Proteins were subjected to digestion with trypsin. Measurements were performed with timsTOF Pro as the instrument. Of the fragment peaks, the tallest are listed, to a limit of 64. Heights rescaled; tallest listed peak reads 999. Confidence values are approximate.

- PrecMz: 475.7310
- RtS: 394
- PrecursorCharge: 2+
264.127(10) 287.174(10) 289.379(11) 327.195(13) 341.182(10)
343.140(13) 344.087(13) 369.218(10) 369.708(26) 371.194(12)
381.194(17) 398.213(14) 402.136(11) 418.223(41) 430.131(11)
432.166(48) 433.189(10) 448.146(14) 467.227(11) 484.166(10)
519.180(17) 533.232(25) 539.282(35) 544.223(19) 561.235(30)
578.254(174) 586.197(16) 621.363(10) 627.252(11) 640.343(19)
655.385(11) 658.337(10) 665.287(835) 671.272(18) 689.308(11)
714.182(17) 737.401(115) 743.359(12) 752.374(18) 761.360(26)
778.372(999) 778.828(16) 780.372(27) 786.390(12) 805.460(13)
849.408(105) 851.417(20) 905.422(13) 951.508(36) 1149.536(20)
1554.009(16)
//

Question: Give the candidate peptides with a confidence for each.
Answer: TALSC(cam)AEAK 0.99

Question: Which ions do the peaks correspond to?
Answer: 418.223 y4 | 448.146 int(SC(cam)AE) | 533.232 b5 | 561.235 y5-NH3 | 578.254 y5 | 665.287 y6 | 778.372 y7 | 849.408 y8

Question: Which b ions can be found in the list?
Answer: b5.

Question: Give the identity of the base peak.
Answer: Peak at m/z 778.372, assigned y7: the last 7 residues (LSCAEAK), charge 1+.